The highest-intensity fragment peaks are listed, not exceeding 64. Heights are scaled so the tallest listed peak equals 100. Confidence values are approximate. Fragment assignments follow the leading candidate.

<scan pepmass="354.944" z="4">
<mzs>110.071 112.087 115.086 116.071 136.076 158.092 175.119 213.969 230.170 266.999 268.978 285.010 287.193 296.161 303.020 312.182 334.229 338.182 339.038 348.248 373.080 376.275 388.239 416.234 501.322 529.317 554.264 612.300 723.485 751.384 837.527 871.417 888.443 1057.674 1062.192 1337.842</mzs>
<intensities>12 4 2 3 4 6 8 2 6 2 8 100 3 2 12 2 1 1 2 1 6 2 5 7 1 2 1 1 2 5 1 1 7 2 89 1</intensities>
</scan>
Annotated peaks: 175.12 (y1); 751.38 (y5); 888.44 (y6); 287.19 (b1); 416.23 (b2); 529.32 (b3); 158.09 (y1-NH3); 871.42 (y6-NH3); 388.24 (a2); 501.32 (a3); 110.07 (immonium H); 112.09 (immonium R-NH3); 136.08 (immonium Y); 230.17 (tag ion)
Interpretation: [+229.1629]-GELHEQYRR (confidence 0.98)
Modifications: a TMT 6/10/11-plex tag on the N-terminus | Molecular formula: C58[13C]4H98N19[15N]O18 | Theoretical neutral mass: 1415.7473 Da | Matched intensity: 22% | Cleavages seen: 5 of 8 | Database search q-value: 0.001 | Protein match: Dedicator of cytokinesis protein 8 (DOCK8, Q8NF50) | Protein positions: 1907-1915 | Taxon: Homo sapiens | Neutral mass: 1415.747 Da

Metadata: Organism of origin: Homo sapiens. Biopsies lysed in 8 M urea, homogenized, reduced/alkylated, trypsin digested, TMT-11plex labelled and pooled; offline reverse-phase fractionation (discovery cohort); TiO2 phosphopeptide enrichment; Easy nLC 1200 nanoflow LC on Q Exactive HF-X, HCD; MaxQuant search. Digestion was done with trypsin. Which instrument? Q Exactive HF-X. The peak lists were processed by MaxQuant, which moves fragments of known charge to their 1+ m/z.